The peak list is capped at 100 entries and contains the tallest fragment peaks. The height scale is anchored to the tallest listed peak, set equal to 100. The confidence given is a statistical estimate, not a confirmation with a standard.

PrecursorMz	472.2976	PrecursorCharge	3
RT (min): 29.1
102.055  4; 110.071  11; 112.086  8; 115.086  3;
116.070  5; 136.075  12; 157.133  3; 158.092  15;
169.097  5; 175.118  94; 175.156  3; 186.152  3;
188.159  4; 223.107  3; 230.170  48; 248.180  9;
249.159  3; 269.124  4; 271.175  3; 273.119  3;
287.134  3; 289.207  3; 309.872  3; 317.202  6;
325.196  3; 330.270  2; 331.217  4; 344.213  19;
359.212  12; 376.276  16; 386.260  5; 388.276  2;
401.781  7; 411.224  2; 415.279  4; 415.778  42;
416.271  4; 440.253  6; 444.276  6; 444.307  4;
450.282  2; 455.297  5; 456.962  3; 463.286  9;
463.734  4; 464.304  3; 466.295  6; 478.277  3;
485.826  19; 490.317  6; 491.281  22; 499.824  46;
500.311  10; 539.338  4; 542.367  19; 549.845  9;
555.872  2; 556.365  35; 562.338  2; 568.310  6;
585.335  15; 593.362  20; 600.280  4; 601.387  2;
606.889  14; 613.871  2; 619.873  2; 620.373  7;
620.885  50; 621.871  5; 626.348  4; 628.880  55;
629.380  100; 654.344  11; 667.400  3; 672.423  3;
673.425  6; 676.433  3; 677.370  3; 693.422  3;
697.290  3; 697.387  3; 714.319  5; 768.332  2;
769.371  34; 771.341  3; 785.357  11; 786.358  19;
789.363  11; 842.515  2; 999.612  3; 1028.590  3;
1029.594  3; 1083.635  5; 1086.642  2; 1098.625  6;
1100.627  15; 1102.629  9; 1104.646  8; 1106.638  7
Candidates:
#1 [TMT6plex]-SVGK[TMT6plex]PALER: very strong, 99%
Modifications: a TMT 6/10/11-plex tag on the N-terminus and a TMT 6/10/11-plex tag on K4; Molecular formula: C57[13C]8H113N15[15N]2O17; Theoretical neutral mass: 1413.8709 Da; Precursor error: +0.0 ppm; Explained intensity: 40%; Bonds covered: 7 of 8; From protein: Dipeptidyl aminopeptidase III (P3H1, A0ABI8ASH2); Protein positions: 714-722
Identified fragments: {"y1": 175.118, "b8++": 620.885, "cleaved tag": 230.170, "b6++": 499.824, "b4++": 415.778, "b7++": 556.365, "y5": 585.335, "y1-NH3": 158.092, "y7++": 500.311, "y8++": 549.845, "y6-NH3++": 463.286, "imm. R-NH3": 112.086, "p-H2O+++": 466.295, "b1": 317.202, "y5-NH3": 568.310, "b5-H2O++": 455.297, "b2": 416.271, "imm. E": 102.055, "y2-NH3": 287.134, "y7": 999.612, "b5++": 464.304, "a1": 289.207, "a2": 388.276, "internal-PALE": 411.224}

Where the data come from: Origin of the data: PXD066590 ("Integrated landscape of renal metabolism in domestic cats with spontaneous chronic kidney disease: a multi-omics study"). The sample material stems from Felis catus. Recorded for this sample: material: kidney cortex. The proteins were cleaved with trypsin. The instrument used was Orbitrap Fusion Lumos.